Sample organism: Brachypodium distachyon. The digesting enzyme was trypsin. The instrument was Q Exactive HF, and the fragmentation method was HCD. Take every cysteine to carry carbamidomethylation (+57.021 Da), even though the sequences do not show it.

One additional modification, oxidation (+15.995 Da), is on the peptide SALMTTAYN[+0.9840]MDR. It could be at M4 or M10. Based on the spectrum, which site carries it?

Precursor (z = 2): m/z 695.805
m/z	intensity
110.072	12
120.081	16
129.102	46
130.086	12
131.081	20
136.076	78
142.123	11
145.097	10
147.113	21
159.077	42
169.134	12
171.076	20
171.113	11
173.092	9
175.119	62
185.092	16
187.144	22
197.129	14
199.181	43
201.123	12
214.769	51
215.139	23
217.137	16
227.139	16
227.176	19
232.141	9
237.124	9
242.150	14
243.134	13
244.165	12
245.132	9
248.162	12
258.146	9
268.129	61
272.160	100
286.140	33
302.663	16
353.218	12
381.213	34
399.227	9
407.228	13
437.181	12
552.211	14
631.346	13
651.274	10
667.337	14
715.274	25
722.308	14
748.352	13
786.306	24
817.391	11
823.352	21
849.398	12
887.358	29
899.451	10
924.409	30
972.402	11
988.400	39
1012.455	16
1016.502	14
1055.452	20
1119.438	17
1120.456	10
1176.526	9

A fit to y(5) at 715.274, y(7) at 887.358 and y(8) at 988.400 is obtained with M10 and not with M4. The peptide is SALMTTAYN[+0.9840]M[+15.9949]DR, with the modification on M10.

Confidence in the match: 0.99
Explained peaks: 175.12 y(1), 437.18 y(3), 552.21 y(4), 715.27 y(5), 786.31 y(6), 887.36 y(7), 988.40 y(8), 1119.44 y(9), 159.08 b(2), 272.16 b(3), 651.27 y(5)-CH4SO, 722.31 y(6)-CH4SO, 924.41 y(8)-CH4SO, 1055.45 y(9)-CH4SO, 131.08 a(2), 244.17 a(3), 136.08 imm(Y)